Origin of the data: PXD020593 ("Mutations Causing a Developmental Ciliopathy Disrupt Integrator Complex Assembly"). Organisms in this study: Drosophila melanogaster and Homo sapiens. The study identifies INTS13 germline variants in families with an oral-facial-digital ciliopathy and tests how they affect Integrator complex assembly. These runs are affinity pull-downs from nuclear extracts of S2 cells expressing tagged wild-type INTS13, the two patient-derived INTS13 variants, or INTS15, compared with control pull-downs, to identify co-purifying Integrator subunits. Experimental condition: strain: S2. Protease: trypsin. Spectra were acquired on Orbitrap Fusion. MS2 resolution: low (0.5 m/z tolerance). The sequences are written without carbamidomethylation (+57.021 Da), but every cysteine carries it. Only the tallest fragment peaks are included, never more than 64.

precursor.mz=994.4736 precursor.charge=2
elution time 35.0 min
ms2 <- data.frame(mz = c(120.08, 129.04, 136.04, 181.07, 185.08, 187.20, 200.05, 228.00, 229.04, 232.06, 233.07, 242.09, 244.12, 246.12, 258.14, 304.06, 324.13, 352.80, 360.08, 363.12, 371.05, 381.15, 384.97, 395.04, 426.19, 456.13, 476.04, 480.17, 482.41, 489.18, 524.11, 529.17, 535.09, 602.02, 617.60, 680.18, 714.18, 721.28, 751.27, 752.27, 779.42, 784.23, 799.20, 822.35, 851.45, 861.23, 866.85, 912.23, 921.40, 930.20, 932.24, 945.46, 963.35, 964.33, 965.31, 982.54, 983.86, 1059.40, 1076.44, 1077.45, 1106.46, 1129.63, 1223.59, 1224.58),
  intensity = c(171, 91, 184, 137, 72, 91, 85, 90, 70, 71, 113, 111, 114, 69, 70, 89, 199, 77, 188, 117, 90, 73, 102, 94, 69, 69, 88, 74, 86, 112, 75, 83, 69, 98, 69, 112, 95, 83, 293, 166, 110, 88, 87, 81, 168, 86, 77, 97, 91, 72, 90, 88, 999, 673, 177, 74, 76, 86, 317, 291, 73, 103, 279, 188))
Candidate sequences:
1) YCAQELFLPDAGFIMGR, probability 99%
Modifications: only the fixed ones | Calculated monoisotopic mass: 1986.9332 Da | Explained intensity: 46% | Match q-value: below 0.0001
Assignments: {"120.08": "imm F", "232.06": "y2", "324.13": "b2", "363.12": "y3", "395.04": "b3", "476.04": "y4", "482.41": "y9^2+", "680.18": "y6", "751.27": "y7", "752.27": "y7 isotope", "912.23": "b7", "963.35": "y9", "964.33": "y9 isotope", "1059.40": "y10-NH3", "1076.44": "y10", "1223.59": "y11", "1224.58": "y11 isotope"}